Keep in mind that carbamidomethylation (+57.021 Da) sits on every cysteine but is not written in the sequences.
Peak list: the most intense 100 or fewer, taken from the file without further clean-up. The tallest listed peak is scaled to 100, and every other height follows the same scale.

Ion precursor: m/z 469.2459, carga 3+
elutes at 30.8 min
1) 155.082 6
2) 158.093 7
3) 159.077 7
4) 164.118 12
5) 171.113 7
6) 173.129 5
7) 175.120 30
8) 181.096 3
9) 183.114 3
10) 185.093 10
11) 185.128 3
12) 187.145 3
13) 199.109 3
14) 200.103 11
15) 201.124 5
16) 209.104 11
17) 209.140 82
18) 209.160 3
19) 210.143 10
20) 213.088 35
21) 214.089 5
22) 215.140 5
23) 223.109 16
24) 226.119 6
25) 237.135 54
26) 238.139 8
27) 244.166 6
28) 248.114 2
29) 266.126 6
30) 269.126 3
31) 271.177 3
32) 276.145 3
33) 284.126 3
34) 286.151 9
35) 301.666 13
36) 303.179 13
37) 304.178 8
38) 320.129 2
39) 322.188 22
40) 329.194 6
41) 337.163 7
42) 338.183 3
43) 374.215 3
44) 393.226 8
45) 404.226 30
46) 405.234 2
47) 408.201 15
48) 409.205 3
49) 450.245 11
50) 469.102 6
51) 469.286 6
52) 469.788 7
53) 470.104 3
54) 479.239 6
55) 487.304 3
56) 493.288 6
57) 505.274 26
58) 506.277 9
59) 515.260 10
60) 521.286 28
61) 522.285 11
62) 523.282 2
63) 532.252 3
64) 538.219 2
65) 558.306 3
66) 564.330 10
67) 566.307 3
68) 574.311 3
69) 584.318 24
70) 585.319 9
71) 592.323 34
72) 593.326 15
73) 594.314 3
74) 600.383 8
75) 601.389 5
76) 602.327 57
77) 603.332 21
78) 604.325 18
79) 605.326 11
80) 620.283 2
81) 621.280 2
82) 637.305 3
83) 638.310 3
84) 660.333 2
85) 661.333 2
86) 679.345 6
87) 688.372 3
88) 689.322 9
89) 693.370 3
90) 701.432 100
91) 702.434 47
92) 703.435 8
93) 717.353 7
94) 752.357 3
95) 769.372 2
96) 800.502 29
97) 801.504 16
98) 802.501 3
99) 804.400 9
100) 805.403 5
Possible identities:
1. AIHAGAAPDPTTGAR, probability 0.99
Bonds covered: 12 of 14
Precursor neutral mass: 1404.716 Da
Order not fixed by the main ion series: A1-I2, G13-A14
Annotated peaks: y1-NH3 158.093, y1 175.120, b2 185.128, internal AGA 200.103, internal HAG 266.126, internal APD 284.126, y3-NH3 286.151, y6++ 301.666, y3 303.179, b3-H2O 304.178, b3 322.188, internal HAGA 337.163, b4 393.226, y4 404.226, b5 450.245, a6 493.288, y5 505.274, y5 iso1 506.277, b6 521.286, b6 iso1 522.285, a7 564.330, b7-H2O 574.311, y6-H2O 584.318, y6-H2O iso1 585.319, b7 592.323, b7 iso1 593.326, y6 602.327, y6 iso1 603.332, y7 717.353, b9 804.400, b9 iso1 805.403

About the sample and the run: Protease used: trypsin. Acquisition details: instrument Q Exactive, fragmentation HCD.